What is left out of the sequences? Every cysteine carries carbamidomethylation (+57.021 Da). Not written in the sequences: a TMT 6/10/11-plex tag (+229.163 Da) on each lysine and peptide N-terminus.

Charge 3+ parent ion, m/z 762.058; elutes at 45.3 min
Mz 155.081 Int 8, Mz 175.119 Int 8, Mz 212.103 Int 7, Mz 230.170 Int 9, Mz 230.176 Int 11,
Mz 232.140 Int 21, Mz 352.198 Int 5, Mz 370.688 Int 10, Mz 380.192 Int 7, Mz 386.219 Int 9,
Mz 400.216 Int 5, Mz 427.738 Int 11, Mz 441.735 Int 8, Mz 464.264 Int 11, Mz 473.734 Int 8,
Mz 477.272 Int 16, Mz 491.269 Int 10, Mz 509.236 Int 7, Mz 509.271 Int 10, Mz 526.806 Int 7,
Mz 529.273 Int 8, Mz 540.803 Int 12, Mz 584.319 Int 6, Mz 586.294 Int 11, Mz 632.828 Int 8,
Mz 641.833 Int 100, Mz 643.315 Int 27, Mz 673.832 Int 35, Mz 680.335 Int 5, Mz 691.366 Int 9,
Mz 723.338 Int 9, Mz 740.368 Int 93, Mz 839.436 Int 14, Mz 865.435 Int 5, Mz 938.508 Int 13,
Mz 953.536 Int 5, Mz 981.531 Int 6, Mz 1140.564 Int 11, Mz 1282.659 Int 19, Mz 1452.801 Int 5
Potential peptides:
* DRPGGSM(+15.99)VVSDVVPGGPAEGR	99%
Molecular formula: C92[13C]4H159N28[15N]O33S
Calculated mass: 2283.1480 Da
Share of listed intensity explained: 57%
Backbone bonds with an ion: 11 of 20
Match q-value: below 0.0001
Peaks accounted for: {"y1": 175.12, "y2": 232.14, "y5": 529.27, "y6": 586.29, "y7": 643.32, "y8": 740.37, "y8^2": 370.69, "y9": 839.44, "y10": 938.51, "y12": 1140.56, "b6^2": 400.22, "b7^2": 473.73, "b11^2": 673.83, "y8-17": 723.34, "b8-64": 981.53, "b11-64": 1282.66, "internal-PG": 155.08, "internal-PGG": 212.10, "internal-PGGPA": 380.19, "internal-PGGPAE": 509.24, "intact tag": 230.17}

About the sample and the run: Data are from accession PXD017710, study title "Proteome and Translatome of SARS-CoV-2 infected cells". Sample origin: Homo sapiens. Digestion protease: trypsin. Instrument = Q Exactive HF; fragmentation = HCD.